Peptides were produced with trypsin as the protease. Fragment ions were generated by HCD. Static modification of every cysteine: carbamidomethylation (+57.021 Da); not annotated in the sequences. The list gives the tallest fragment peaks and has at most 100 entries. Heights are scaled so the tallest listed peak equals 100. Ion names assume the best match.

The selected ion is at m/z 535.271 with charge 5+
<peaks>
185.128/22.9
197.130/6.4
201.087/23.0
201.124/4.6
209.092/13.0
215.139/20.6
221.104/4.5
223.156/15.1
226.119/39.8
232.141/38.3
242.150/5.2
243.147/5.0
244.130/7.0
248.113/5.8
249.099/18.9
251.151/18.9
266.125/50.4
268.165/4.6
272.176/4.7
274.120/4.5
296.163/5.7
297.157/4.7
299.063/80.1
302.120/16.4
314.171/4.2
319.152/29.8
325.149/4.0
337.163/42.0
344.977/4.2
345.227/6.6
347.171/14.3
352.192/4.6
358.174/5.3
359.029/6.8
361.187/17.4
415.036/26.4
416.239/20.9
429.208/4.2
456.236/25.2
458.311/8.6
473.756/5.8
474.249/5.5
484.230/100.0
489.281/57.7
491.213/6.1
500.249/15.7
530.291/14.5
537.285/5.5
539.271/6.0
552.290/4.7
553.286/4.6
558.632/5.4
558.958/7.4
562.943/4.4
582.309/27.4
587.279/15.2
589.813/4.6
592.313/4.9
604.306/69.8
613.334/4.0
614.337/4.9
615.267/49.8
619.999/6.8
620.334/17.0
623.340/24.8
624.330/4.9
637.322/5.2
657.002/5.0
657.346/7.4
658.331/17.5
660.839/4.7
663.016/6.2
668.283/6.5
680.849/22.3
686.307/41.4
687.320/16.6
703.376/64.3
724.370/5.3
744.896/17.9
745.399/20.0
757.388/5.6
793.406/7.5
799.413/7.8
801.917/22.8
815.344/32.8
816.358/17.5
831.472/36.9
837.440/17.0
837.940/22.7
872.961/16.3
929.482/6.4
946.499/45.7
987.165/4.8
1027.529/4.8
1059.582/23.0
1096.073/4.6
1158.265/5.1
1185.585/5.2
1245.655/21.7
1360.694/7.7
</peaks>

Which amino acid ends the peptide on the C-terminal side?
Arginine, written R.

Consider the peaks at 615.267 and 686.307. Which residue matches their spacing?
Taking the difference yields 71.040, in agreement with alanine (A), residue mass 71.037.

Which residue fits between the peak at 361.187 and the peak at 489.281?
The step is 128.094; lysine (K) has residue mass 128.095 and matches it.

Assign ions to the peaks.
ion	m/z
y2	232.14
y3	361.19
y4	489.28
y5	604.31
y6	703.38
y6^2	352.19
y7	831.47
y7^2	416.24
y8	946.50
y8^2	473.76
y9	1059.58
y9^2	530.29
y10	1245.66
y10^2	623.34
y11	1360.69
y11^2	680.85
y12^2	744.90
y13^2	801.92
y14^2	837.44
y14^3	558.63
y15^2	872.96
y15^3	582.31
y16^2	929.48
y16^3	620.00
y17^3	663.02
b2	266.13
b3	337.16
b4	484.23
b5	615.27
b6	686.31
b7	815.34
b9^2	500.25
y5-NH3	587.28
y10-H2O^2	614.34
y13-NH3^2	793.41
b2-H2O	248.11
b2-NH3	249.10
b3-H2O	319.15
a4	456.24
int(LA)	185.13
int(AE)	201.09
int(NK)	243.15
int(KD)	244.13
int(AEL-H2O)	296.16
int(AEL)	314.17
int(QAF)	347.17
int(NKD)	358.17
int(ANKD)	429.21
y12^2 13C	745.40
y14^2 13C	837.94

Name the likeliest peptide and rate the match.
HQAFMAELAANKDWLDKVDKEGR (99%)

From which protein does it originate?
Spectrin beta chain, non-erythrocytic 2 (SPTBN2, O15020), residues 1319 to 1341.

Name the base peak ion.
The annotation at m/z 484.230 is b4, which stands for the first 4 residues (HQAF), charge 1+.